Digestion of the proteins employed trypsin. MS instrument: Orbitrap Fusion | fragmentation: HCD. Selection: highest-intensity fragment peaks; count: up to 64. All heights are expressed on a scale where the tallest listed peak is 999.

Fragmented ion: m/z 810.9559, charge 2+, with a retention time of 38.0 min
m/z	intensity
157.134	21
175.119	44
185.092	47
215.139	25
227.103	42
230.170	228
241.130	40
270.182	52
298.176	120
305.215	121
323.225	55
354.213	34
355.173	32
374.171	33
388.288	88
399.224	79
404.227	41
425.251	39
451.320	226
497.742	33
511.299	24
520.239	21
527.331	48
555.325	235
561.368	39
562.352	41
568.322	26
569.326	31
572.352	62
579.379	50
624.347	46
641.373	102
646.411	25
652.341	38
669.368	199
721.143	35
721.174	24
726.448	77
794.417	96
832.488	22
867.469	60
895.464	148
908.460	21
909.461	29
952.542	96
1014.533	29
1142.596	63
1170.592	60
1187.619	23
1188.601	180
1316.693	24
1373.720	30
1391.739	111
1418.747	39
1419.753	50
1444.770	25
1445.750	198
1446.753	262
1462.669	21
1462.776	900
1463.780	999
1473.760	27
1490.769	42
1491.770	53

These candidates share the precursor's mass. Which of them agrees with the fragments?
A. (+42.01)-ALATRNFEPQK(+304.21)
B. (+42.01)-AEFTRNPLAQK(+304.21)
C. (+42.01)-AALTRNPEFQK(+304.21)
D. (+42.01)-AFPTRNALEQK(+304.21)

The answer is C.

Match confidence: very strong
Peak assignments: b2 185.092, a3 270.182, b3 298.176, whole tag 305.215, PEF internal 374.171, b4 399.224, y1 451.320, a5 527.331, b5 555.325, y2-H2O 561.368, y2-NH3 562.352, y2 579.379, a6 641.373, b6-NH3 652.341, b6 669.368, y3 726.448, a8 867.469, b8 895.464, y5 952.542, a10 1142.596, b10 1170.592